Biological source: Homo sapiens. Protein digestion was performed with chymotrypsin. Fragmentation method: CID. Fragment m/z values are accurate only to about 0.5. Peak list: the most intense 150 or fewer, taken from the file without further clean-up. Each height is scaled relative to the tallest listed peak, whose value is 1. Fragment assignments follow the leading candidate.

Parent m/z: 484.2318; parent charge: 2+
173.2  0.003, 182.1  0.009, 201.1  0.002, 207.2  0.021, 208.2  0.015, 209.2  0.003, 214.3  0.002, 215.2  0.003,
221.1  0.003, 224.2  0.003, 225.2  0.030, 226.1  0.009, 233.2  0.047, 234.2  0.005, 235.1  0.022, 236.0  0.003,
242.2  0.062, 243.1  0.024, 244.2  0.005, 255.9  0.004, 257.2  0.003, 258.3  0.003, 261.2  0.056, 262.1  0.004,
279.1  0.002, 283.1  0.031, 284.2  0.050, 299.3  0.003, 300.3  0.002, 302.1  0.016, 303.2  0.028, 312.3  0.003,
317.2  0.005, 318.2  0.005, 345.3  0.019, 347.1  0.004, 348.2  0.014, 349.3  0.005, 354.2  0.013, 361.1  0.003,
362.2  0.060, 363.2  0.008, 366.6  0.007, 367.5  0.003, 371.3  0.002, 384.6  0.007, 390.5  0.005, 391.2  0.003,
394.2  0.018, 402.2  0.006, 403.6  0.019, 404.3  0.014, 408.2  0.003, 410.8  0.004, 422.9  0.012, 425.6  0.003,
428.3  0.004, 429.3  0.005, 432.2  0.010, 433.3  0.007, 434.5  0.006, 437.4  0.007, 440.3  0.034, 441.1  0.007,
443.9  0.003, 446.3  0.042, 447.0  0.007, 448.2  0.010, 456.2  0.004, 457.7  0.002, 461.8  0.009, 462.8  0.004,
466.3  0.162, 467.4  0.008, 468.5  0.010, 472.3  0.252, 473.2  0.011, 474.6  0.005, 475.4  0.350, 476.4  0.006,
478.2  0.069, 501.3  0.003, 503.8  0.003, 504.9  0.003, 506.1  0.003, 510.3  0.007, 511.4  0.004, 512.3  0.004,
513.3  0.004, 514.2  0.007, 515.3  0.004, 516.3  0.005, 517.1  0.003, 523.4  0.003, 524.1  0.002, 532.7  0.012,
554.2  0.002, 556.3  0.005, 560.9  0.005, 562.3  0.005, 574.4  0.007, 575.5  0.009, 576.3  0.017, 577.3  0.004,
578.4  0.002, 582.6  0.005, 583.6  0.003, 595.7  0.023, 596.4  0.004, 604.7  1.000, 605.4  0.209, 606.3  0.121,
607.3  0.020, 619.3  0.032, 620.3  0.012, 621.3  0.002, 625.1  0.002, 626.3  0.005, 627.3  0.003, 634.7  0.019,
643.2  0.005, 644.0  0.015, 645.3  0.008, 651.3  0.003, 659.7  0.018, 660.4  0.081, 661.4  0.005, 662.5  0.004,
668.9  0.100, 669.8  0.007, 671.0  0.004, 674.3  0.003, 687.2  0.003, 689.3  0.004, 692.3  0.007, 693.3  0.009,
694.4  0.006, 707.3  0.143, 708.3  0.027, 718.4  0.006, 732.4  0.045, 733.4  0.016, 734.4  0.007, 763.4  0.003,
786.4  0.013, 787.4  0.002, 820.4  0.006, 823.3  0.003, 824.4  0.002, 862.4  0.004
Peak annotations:
a2 233.2
b2 261.2
b3 362.2
b3 iso1 363.2
p-H2O^2 475.4
y6 707.3
y6 iso1 708.3
Sequence: FLTPDC(+57.02)KS (prob. 50%)
Precursor neutral mass: 966.449 Da